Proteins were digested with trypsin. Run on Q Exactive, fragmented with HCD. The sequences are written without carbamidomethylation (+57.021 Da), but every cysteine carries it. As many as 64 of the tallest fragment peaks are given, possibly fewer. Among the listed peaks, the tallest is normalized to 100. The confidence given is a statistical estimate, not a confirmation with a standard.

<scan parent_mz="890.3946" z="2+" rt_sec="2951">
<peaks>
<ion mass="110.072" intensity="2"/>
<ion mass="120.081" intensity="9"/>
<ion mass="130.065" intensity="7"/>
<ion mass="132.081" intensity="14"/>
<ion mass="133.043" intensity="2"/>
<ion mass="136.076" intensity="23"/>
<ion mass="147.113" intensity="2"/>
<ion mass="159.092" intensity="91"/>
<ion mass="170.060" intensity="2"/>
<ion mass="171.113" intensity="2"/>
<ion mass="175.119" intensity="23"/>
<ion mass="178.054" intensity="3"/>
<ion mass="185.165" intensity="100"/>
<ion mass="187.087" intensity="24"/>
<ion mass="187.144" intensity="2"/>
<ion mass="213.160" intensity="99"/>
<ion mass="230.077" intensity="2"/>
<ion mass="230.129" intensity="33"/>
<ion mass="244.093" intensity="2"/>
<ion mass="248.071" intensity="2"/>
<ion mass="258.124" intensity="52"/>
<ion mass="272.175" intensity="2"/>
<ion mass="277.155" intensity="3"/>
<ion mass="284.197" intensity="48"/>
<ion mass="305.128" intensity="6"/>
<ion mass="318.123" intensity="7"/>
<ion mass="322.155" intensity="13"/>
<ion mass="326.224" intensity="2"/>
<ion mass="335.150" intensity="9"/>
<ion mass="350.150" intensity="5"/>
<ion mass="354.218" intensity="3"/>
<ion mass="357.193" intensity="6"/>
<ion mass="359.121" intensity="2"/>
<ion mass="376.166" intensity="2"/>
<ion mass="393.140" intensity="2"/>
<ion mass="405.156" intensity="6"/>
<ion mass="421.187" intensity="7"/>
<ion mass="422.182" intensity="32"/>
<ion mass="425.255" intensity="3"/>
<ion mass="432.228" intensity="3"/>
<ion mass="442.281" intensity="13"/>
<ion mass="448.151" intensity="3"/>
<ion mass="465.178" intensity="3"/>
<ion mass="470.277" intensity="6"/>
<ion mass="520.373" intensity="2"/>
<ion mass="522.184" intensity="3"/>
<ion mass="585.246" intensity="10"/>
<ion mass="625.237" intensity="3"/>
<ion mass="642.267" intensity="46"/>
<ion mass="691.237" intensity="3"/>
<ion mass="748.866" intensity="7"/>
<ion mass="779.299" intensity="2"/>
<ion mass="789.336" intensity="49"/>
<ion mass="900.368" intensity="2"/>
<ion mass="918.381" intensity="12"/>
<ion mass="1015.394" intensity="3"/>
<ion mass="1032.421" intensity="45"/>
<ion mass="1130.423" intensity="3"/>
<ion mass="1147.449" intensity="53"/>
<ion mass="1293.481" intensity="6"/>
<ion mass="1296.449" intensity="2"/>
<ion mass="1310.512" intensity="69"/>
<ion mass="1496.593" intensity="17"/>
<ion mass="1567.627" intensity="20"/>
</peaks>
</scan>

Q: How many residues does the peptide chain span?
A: 14 residues.

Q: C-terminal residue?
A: Arginine [R].

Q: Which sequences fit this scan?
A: LVAWYDNEFGYSCR
Chance of being right: 99%
Other candidates: nothing close

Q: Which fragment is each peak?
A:
- imm(F), 120.081
- imm(C(cam)), 133.043
- imm(Y), 136.076
- imm(W), 159.092
- int VA, 171.113
- y1, 175.119
- a2, 185.165
- b2, 213.160
- int DN, 230.077
- int AW-28, 230.129
- int NE, 244.093
- int SC, 248.071
- int AW, 258.124
- b3, 284.197
- y2-17, 318.123
- int WY-28, 322.155
- y2, 335.150
- int WY, 350.150
- int VAW, 357.193
- int DNE, 359.121
- int YDN, 393.140
- y3-17, 405.156
- int AWY, 421.187
- y3, 422.182
- a4, 442.281
- int WYD, 465.178
- b4, 470.277
- int YDNE, 522.184
- y4, 585.246
- y5-17, 625.237
- y5, 642.267
- y6, 789.336
- y7-18, 900.368
- y7, 918.381
- y8-17, 1015.394
- y8, 1032.421
- y9-17, 1130.423
- y9, 1147.449
- y10-17, 1293.481
- y10, 1310.512
- y11, 1496.593
- y12, 1567.627

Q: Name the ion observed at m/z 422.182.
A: The signal at m/z 422.182 corresponds to y3, namely the last 3 residues (SCR), charge 1+.